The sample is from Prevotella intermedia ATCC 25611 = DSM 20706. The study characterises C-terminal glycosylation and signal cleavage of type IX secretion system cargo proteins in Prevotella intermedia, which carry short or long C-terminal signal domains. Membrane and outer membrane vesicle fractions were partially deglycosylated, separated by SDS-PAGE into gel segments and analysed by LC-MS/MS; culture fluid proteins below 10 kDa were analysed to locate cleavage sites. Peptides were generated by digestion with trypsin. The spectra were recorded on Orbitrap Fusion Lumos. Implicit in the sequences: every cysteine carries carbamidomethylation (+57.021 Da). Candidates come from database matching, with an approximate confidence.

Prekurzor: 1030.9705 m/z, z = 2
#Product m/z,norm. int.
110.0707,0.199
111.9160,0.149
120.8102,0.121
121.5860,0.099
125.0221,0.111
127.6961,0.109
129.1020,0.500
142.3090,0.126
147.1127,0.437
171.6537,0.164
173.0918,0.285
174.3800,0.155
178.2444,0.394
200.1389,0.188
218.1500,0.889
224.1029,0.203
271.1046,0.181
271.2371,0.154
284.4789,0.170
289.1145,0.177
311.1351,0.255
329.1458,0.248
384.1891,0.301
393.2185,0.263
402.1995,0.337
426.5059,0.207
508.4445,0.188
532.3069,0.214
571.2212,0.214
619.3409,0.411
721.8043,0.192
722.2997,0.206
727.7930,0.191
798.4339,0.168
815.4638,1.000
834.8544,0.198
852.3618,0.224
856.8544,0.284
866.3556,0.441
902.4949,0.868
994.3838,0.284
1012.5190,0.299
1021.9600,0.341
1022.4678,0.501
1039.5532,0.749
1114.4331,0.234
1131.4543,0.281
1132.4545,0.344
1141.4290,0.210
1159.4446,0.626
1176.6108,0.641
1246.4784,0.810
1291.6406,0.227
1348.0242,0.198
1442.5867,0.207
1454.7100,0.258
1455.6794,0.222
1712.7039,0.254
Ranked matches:
- ATSSMEYDHHSPVSNSLAK: 0.99
Theoretical neutral mass: 2059.9269 Da
Error: -0.2 ppm
Share of listed intensity explained: 68%
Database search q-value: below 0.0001
Stretches of unproven order: A1-T2, S3-E6, P12-V13, N15-L17
Matched peaks: immonium H 110.0707; y1-H2O 129.1020; y1 147.1127; b2 173.0918; y2-H2O 200.1389; y2 218.1500; SNS-H2O internal 271.1046; SNS internal 289.1145; b4-H2O 329.1458; SNSL internal 402.1995; y5 532.3069; b10-H2O++ 571.2212; y6 619.3409; b13++ 721.8043; b13++ iso1 722.2997; y8-NH3 798.4339; y8 815.4638; b16-H2O++ 856.8544; y9 902.4949; prec-H2O++ 1021.9600; prec-H2O++ iso1 1022.4678; y10 1039.5532; a10 1131.4543; a10 iso1 1132.4545; b10-H2O 1141.4290; b10 1159.4446; y11 1176.6108; b11 1246.4784; y12 1291.6406; y13 1454.7100; b16-H2O 1712.7039